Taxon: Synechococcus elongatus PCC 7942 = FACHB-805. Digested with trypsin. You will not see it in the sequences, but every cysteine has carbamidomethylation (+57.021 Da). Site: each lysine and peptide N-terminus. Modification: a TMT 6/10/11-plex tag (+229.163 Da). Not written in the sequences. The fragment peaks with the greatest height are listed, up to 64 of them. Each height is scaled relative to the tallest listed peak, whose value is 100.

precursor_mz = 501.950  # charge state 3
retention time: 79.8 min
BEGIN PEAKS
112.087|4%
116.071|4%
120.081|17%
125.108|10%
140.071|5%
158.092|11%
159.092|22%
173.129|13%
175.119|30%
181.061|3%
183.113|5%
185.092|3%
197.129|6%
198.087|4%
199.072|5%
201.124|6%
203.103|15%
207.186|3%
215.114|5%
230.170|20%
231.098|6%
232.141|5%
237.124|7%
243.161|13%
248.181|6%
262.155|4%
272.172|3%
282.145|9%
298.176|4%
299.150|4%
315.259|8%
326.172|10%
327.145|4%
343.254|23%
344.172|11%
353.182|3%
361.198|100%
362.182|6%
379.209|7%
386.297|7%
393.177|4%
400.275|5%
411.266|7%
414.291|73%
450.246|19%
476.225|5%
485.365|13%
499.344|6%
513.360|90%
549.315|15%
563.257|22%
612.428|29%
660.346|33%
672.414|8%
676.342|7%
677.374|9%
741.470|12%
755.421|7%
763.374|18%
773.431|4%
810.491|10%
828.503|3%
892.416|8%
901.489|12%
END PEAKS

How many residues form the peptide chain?
Number of residues: 11.

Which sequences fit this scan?
LAVVESLSDWR
ID confidence: secure
Could also be: none

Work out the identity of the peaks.
112.09 (imm. R-NH3); 158.09 (y1-NH3); 159.09 (imm. W); 173.13 (int SL-CO); 175.12 (y1); 183.11 (int SL-H2O); 201.12 (int SL); 230.17 (tag ion); 315.26 (a1); 343.25 (b1); 344.17 (y2-NH3); 361.20 (y2); 386.30 (a2); 414.29 (b2); 476.23 (y3); 485.37 (a3); 513.36 (b3); 563.26 (y4); 612.43 (b4); 676.34 (y5); 741.47 (b5); 763.37 (y6); 810.49 (b6-H2O); 828.50 (b6); 892.42 (y7)

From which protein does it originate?
Uncharacterized protein mut3D (mut3D, O05160), residues 255 to 265; the same sequence is also encoded elsewhere (other genes: 1).